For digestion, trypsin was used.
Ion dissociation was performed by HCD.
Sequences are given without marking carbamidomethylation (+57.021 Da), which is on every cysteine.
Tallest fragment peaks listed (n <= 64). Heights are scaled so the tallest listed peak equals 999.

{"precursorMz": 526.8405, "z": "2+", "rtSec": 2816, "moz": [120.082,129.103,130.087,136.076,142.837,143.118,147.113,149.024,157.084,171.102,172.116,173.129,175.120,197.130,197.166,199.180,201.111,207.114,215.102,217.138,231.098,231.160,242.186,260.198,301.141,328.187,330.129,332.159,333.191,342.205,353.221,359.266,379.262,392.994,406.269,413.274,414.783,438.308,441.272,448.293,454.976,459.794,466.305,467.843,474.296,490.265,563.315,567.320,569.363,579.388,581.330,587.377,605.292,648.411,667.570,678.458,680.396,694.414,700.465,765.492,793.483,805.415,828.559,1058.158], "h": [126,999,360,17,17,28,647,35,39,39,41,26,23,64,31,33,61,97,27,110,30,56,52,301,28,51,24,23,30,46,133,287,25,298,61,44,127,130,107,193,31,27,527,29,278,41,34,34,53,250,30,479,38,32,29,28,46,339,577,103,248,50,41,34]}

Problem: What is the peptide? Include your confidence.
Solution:
1. (-17.03)-QLKLIDVLK (0.99)

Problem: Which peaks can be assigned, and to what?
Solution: y1 (147.113), y2 (260.198), y3 (359.266), y4 (474.296), y5 (587.377), y6 (700.465), y7 (828.559), y7^2 (414.783), b3 (353.221), b4 (466.305), b5 (579.388), b6 (694.414), b7 (793.483), y1-H2O (129.103), y1-NH3 (130.087), y2-H2O (242.186), y5-H2O (569.363), y7-NH3^2 (406.269), b2-H2O (207.114), b4-H2O (448.293), a2 (197.130), a4 (438.308), a7 (765.492), int DV (215.102), int IDV (328.187), int LID (342.205), int LIDV (441.272)

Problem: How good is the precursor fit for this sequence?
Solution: Expected m/z 526.8393; deviation +2.2 ppm.

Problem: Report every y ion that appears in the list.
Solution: y1, y2, y3, y4, y5, y6 and y7.

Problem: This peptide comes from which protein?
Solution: Testis-expressed protein 9 (TEX9, Q8N6V9), residues 355 to 363.

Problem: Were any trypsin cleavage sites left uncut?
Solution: Cleavage did not occur after K3; the total is 1.